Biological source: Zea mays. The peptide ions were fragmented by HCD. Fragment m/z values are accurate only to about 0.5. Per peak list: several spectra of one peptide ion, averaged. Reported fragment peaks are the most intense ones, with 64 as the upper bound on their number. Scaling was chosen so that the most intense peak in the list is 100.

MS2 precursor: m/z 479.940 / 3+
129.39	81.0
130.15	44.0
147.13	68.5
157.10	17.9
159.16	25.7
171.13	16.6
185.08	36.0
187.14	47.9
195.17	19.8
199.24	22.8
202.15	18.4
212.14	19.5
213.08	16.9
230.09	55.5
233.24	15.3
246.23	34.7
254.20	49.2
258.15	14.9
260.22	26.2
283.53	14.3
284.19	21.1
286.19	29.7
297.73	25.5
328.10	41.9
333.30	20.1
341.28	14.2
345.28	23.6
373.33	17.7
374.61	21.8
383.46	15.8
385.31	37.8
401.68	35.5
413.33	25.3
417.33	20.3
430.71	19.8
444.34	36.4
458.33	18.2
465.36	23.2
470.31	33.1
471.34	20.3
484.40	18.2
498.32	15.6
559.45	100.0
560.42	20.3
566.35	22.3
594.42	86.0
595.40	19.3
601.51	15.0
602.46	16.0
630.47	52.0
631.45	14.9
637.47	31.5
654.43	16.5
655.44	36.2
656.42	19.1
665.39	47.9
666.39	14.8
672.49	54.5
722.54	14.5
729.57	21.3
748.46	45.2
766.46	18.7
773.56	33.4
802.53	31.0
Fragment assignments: 147.13 = y(1) | 233.24 = b(5)++ | 254.20 = b(2) | 260.22 = y(2) | 297.73 = b(6)++ | 333.30 = b(3)-H2O or b(7)++ | 373.33 = y(3) | 465.36 = b(5) | 484.40 = y(4)-H2O | 559.45 = y(5) | 560.42 = y(5) iso1 | 566.35 = a(6) | 594.42 = b(6) | 595.40 = b(6) iso1 | 654.43 = y(6)-H2O | 665.39 = b(7) | 666.39 = b(7) iso1 | 672.49 = y(6) | 766.46 = b(8) | 773.56 = y(7)
Peptide call: PRPGGEATLGELLK (0.99)
Mods: none; Chemical formula: C63H108N18O20; Monoisotopic mass: 1436.7987 Da; Cleavages seen: 9 of 13